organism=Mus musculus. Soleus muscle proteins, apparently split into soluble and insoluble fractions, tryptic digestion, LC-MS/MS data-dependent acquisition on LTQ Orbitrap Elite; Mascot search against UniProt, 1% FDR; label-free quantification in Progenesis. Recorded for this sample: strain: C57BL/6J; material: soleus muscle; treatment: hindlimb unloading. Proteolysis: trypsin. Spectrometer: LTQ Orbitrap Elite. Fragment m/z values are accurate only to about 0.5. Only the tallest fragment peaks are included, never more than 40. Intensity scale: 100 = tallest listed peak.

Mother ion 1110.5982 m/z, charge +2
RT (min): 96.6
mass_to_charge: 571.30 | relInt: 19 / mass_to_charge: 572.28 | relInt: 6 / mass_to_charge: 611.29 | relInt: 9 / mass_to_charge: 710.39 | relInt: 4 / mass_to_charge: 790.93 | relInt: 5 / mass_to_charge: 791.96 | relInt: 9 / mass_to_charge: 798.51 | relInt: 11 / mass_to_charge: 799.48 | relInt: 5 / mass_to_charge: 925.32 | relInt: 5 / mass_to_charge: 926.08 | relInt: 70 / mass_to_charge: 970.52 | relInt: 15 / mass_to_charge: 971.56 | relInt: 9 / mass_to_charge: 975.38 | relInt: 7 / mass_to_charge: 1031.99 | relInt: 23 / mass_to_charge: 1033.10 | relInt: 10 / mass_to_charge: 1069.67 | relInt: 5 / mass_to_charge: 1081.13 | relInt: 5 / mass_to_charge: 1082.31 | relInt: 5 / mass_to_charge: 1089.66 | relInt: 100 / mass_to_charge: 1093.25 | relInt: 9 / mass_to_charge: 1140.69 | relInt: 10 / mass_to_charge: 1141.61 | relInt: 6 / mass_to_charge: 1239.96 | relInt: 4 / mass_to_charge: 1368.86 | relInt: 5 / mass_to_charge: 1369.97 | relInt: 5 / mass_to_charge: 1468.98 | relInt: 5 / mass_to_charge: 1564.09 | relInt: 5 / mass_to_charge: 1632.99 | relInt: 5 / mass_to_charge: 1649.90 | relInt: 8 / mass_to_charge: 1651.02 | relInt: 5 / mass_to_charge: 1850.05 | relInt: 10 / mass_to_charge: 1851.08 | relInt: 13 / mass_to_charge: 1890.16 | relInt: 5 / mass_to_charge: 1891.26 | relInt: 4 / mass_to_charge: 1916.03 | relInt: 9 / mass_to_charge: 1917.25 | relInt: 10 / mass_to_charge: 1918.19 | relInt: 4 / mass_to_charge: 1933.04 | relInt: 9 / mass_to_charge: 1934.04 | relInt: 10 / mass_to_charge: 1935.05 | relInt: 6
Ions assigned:
y5: 571.30
y7 +KV: 798.51
y9 +GD: 970.52
y10 +V: 1069.67
y11 +A: 1140.69
y13 +EV: 1368.86
y15²⁺ +IV: 790.93
y18 +PGD: 1850.05
y20²⁺ +IV: 1031.99
b16: 1649.90
b19 +PAD: 1933.04
y12-H2O²⁺: 611.29
b16-NH3: 1632.99
b19-NH3: 1916.03
y5 isotope: 572.28
y7 isotope: 799.48
y9 isotope: 971.56
y11 isotope: 1141.61
y13 isotope: 1369.97
b16 isotope: 1651.02
y18 isotope: 1851.08
b19 isotope: 1934.04
Candidate sequences:
1. [Carbamyl]-DIVPGDIVEVAVGDKVPADIR: 0.55
2. [Carbamyl]-DIVPGDIVEVAVGDKVPADLR: 0.30
3. another sequence or form: 0.15
The I/L forms fit the peaks equally well.
Observed mass: 2219.182 Da